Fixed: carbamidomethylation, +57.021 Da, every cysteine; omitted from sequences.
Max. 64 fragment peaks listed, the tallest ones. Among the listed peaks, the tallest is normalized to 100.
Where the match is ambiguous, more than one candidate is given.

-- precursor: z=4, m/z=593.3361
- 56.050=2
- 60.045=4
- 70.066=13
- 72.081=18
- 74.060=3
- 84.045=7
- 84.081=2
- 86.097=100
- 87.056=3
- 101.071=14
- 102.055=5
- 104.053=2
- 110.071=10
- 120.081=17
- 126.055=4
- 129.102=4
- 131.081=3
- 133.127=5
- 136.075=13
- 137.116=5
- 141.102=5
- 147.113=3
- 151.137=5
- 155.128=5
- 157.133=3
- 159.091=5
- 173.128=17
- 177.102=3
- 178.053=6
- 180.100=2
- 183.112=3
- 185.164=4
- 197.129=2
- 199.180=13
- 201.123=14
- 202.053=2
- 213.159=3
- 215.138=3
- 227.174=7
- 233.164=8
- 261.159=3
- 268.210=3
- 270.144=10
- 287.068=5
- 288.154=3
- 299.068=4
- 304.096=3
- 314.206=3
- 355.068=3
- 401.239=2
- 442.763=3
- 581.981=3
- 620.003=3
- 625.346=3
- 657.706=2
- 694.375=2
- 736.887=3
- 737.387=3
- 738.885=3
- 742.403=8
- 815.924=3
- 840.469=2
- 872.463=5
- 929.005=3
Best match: LSSLIILM[Oxidation]PHHVEPLERLEK - confident
Mods: oxidation on M8 | Elemental formula: C107H180N28O30S | Calculated mass: 2369.3141 Da | Mass error: +0.5 ppm | Intensity explained: 63% | Bond coverage: 10 of 19 | From protein: Serpin H1 (SERPINH1, P50454) | Location: 264-283 | Taxon: Homo sapiens | Neutral mass: 2369.315 Da | Residues the ladder does not order: L1-S2, P9-H10, H11-E13, P14-E19
What each peak is: 86.097 is immonium L/I; 72.081 is immonium V; 173.128 is a2; 201.123 is b2; 70.066 is immonium P; 199.180 is internal LI-CO; 110.071 is immonium H; 270.144 is b3-H2O; 742.403 is y12²⁺; 227.174 is internal LI; 84.045 is immonium E-H2O; 102.055 is immonium E; 872.463 is y14²⁺; 129.102 is y1-H2O; 60.045 is immonium S; 288.154 is b3; 929.005 is y15²⁺; 815.924 is y13²⁺; 183.112 is b2-H2O; 74.060 is y1²⁺; 314.206 is internal SLI; 581.981 is y14³⁺; 442.763 is y7²⁺; 147.113 is y1; 625.346 is y10²⁺; 104.053 is immonium M; 840.469 is y14-CH4SO²⁺; 401.239 is b4; 84.081 is immonium K-NH3

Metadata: organism=Homo sapiens. Recorded for this sample: strain: U2OS; material: cells; extract: membrane fraction; method: SILAC labelling, Q Exactive. The digestion used trypsin. Peptides were fragmented with HCD.